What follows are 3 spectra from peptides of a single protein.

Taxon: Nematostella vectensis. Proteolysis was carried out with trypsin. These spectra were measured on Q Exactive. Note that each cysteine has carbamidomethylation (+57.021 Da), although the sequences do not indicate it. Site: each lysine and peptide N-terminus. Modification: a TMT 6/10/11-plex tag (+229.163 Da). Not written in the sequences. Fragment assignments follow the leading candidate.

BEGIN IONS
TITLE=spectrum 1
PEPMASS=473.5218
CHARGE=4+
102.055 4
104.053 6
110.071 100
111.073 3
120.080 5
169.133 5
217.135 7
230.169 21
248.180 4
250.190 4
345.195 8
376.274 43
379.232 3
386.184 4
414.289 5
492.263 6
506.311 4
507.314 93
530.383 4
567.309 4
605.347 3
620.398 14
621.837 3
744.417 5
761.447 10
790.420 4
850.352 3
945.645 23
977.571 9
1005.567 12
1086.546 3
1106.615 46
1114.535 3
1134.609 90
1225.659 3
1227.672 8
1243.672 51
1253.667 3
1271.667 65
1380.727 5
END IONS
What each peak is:
y1: 376.274
y2: 507.314
y3: 620.398
y4(2+): 379.232
b1: 345.195
b2: 492.263
b3: 605.347
b4: 761.447
b6: 1005.567
b7: 1134.609
b8: 1271.667
b4-17: 744.417
b8-18: 1253.667
a6: 977.571
a7: 1106.615
a8: 1243.672
imm E: 102.055
imm M: 104.053
imm H: 110.071
imm F: 120.080
cleaved tag: 230.169
imm H 13C: 111.073
Peptide candidates:
1. DFLRPFEHIMK (prob. 99%)

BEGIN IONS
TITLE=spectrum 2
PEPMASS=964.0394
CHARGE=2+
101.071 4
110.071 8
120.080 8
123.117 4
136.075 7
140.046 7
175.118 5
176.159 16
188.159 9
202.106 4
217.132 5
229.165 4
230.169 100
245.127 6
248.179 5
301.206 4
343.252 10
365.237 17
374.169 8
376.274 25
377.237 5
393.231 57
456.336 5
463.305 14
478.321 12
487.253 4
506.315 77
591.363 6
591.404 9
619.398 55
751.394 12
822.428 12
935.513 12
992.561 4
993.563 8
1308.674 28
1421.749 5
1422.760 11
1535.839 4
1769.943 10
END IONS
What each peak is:
y1: 376.274
y2: 463.305
y3: 591.363
y4: 751.394
y5: 822.428
y6: 935.513
y9: 1308.674
y10: 1421.749
b1: 393.231
b2: 506.315
b3: 619.398
b6: 992.561
a1: 365.237
a2: 478.321
a3: 591.404
PF-28 internal: 217.132
PF internal: 245.127
PFE internal: 374.169
LPFE internal: 487.253
imm Q: 101.071
imm F: 120.080
imm Y: 136.075
cleaved tag: 230.169
Peptide candidates:
1. YLLPFELACQSK (prob. 99%)

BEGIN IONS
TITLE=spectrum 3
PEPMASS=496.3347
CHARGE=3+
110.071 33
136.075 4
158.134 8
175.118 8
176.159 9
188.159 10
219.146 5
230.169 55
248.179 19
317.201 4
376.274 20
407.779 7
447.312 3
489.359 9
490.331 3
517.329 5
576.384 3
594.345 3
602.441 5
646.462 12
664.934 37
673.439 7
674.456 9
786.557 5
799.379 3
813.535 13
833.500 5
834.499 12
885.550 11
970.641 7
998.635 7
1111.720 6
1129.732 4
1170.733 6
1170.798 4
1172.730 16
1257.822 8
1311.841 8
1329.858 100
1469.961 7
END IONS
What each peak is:
y1: 376.274
y2: 489.359
y3: 602.441
y5: 813.535
y6: 1170.798
b1: 317.201
b2: 674.456
b4: 885.550
b5: 998.635
b6: 1111.720
a2: 646.462
a5: 970.641
parent-18(3+): 490.331
cleaved tag: 230.169
Peptide candidates:
1. SKPNLLK (prob. 98%)

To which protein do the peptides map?
SEC7 domain-containing protein (NEMVEDRAFT_v1g102625, A7S350).